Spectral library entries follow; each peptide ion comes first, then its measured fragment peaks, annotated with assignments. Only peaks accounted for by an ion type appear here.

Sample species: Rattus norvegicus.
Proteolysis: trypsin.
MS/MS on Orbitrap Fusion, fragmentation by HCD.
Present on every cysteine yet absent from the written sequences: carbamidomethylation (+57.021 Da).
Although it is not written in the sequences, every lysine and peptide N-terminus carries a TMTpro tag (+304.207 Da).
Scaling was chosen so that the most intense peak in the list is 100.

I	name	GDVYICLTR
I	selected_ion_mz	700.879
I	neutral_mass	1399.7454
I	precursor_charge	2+
Peak, m/z, Relative %, label
1, 136.08, 19, imm Y
2, 158.09, 11, y1-NH3+
3, 175.12, 63, y1+
4, 246.13, 11, internal IC-CO
5, 259.14, 19, y2-NH3+
6, 274.12, 15, internal IC
7, 276.17, 13, y2+
8, 305.21, 9, whole tag
9, 362.24, 8, b1+
10, 375.17, 8, internal CLT
11, 389.25, 14, y3+
12, 437.19, 8, internal YIC
13, 477.26, 40, b2+
14, 532.25, 13, y4-NH3+
15, 549.28, 13, y4+
16, 576.33, 40, b3+
17, 662.37, 9, y5+
18, 711.40, 7, a4+
19, 739.39, 57, b4+
20, 825.43, 12, y6+
21, 852.48, 25, b5+
22, 924.50, 100, y7+
23, 1012.51, 10, b6+
24, 1039.52, 7, y8+
Confidence: firm